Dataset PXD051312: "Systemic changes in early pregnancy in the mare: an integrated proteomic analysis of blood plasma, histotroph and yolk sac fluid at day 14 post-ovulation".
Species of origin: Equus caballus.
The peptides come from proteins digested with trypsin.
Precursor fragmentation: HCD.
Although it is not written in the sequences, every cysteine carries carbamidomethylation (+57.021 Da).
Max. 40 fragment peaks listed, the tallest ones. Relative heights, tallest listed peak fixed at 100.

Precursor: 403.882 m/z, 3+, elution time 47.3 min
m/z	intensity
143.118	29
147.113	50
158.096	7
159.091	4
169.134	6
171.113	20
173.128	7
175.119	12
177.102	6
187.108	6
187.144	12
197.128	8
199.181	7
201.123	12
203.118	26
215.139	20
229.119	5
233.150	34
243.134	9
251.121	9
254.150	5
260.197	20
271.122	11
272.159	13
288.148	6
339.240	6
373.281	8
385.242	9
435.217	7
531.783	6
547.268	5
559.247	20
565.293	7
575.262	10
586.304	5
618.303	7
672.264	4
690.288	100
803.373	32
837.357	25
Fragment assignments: 147.113 (y1 +K); 260.197 (y2 +L); 373.281 (y3 +L); 187.144 (y3^2); 531.783 (y9^2); 435.217 (b3 +FMR); 837.357 (b7); 251.121 (a2)
Candidate: FMRASEDLLK, 99%
Modified residues: none | Elemental formula: C53H88N14O16S | Calculated monoisotopic mass: 1208.6223 Da | Explained intensity: 23% | Bond coverage: 5 of 9 | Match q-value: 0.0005 | Organism: Equus caballus | Precursor neutral mass: 1208.624 Da | Order not shown by the fragments: M2-R3, A4-D7